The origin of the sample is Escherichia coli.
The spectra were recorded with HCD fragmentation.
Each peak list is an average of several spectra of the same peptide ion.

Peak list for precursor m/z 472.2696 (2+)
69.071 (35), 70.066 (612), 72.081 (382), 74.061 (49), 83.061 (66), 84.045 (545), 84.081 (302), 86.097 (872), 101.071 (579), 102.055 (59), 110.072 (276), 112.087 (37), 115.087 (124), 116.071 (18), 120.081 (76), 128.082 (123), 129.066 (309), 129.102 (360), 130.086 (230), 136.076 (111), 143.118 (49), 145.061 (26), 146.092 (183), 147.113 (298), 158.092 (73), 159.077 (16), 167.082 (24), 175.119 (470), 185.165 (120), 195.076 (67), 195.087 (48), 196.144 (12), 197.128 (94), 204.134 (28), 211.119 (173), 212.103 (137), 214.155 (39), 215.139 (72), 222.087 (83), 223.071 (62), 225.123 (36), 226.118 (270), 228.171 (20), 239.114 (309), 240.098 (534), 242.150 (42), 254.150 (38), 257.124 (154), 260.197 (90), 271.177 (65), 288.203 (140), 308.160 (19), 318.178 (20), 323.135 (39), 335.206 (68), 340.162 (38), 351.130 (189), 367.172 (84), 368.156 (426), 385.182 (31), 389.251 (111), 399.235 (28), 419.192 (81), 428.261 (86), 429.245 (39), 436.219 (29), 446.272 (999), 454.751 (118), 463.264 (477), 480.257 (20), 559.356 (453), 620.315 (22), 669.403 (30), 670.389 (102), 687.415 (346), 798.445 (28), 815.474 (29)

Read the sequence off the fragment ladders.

The precursor m/z of 472.2696 at charge 2+ translates to a neutral mass of 942.525 Da.

y ions in order from the C-terminus, measured from water plus a proton (19.018):
y1 175.119: +156.101 = R
y2 288.203: +113.084 = L/I
y3 389.251: +101.048 = T
y4 446.272: +57.021 = G
y5 559.356: +113.084 = L/I
y6 687.415: +128.059 = Q
y7 815.474: +128.059 = Q
From the final y ion to the full peptide (MH+): 128.06 = Q

The b series goes from the N-terminus, and its starting value is a proton (1.007):
b2 257.124: +256.117 = a mass that would fit Q + Q
b3 385.182: +128.058 = Q

QQQLGTLR is the matched peptide, and its calculated mass is 942.525 Da. The mass differences alone cannot distinguish L from I.

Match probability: 99%
Fragment ions: y1 (175.119) | y2 (288.203) | y3 (389.251) | y4 (446.272) | y5 (559.356) | y6 (687.415) | y7 (815.474) | b2 (257.124) | b3 (385.182) | y1-NH3 (158.092) | y2-NH3 (271.177) | y4-H2O (428.261) | y4-NH3 (429.245) | y6-H2O (669.403) | y6-NH3 (670.389) | y6-H2O++ (335.206) | y7-NH3 (798.445) | y7-H2O++ (399.235) | b2-H2O (239.114) | b2-NH3 (240.098) | b3-H2O (367.172) | b3-NH3 (368.156) | b4-H2O (480.257) | a1 (101.071) | p-H2O++ (463.264) | int(GT) (159.077) | int(TL-H2O) (197.128) | int(QL-CO) (214.155) | int(TL) (215.139) | int(QL) (242.150) | Imm-T (74.061) | Imm-Q-NH3 (84.045) | Imm-L/I (86.097) | Imm-R-NH3 (112.087)